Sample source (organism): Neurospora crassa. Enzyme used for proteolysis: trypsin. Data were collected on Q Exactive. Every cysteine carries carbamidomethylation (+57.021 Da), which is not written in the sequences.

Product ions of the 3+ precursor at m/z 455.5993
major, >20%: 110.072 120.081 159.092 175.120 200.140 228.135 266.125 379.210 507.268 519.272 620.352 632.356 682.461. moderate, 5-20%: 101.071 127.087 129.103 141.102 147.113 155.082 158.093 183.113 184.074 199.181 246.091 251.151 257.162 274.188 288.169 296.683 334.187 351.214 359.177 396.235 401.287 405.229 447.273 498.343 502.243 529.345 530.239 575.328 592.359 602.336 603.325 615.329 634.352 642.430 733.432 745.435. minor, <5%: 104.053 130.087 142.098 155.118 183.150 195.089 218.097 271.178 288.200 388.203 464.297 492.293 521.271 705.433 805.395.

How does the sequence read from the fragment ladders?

Converting the precursor at m/z 455.5993 (3+) to neutral mass gives 1363.776 Da.

y series, reading in from the C-terminus, initial value water plus a proton (19.018):
y1 175.120: +156.102 = R
y2 274.188: +99.068 = V
y3 405.229: +131.041 = M
y4 519.272: +114.043 = N
y5 632.356: +113.084 = L/I
y6 745.435: +113.079 = L/I
Last y -> MH+ (whole peptide): 619.35 = an unread stretch

b ladder from the N-terminus, baseline proton = 1.007:
b ion 266.125: +265.118 = maybe H + Q; order not shown
b ion 379.210: +113.085 = L/I
b ion 507.268: +128.058 = Q
b ion 620.352: +113.084 = L/I
b ion 733.432: +113.080 = L/I

What the steps support is [gap 265.118]LQLLLNMVR; they leave the rest open. Each L may be isoleucine.

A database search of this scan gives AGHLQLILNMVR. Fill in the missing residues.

265.118 = AGH (calculated 265.117)
Calculated mass 1363.776 Da; observed 1363.776 Da.

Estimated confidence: 99%
Fragment assignments: {"a(2)": 101.07, "Imm-M": 104.05, "Imm-H": 110.07, "y(1)-NH3": 158.09, "y(1)": 175.12, "int GH": 195.09, "int LN-CO": 200.14, "int NM-CO": 218.10, "int LN": 228.14, "int NM": 246.09, "int HL": 251.15, "y(2)-NH3": 257.16, "b(3)": 266.13, "y(2)": 274.19, "a(4)": 351.21, "int LNM": 359.18, "b(4)": 379.21, "y(3)-NH3": 388.20, "y(3)": 405.23, "int HLQL": 492.29, "y(4)-NH3": 502.24, "b(5)": 507.27, "y(4)": 519.27, "a(6)": 592.36, "b(6)-H2O": 602.34, "b(6)-NH3": 603.33, "y(5)-NH3": 615.33, "b(6)": 620.35, "y(5)": 632.36, "b(7)": 733.43, "y(6)": 745.44}